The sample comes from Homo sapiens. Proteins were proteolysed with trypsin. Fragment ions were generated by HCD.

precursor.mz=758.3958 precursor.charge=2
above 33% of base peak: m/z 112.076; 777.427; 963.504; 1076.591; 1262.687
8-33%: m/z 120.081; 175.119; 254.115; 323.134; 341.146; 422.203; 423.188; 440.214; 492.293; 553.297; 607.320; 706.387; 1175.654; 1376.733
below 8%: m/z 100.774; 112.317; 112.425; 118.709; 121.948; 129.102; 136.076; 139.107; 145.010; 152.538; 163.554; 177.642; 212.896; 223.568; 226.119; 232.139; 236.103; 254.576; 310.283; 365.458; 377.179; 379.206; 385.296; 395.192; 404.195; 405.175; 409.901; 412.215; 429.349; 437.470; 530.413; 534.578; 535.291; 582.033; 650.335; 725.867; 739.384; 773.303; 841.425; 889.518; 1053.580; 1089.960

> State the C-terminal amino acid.
Arginine, symbol R.

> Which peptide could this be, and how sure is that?
* (ac)-PNSVLWAVDLFGR | 0.90

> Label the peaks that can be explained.
a1 = 112.076, immonium F = 120.081, y1 = 175.119, a2 = 226.119, y2 = 232.139, b2-H2O = 236.103, b2 = 254.115, b3-H2O = 323.134, b3 = 341.146, y3 = 379.206, b4-H2O = 422.203, b4-NH3 = 423.188, b4 = 440.214, y4 = 492.293, b5-H2O = 535.291, b5 = 553.297, y5 = 607.320, y6 = 706.387, y7 = 777.427, y8 = 963.504, y9 = 1076.591, y10 = 1175.654, y11 = 1262.687, y12 = 1376.733

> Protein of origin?
Tectonin beta-propeller repeat-containing protein 1 (TECPR1, Q7Z6L1), residues 2 to 14.

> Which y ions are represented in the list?
y1, y2, y3, y4, y5, y6, y7, y8, y9, y10, y11 and y12.

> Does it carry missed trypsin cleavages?
The peptide contains none.

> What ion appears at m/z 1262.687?
What appears at m/z 1262.687 is y11, namely the last 11 residues (SVLWAVDLFGR), charge 1+.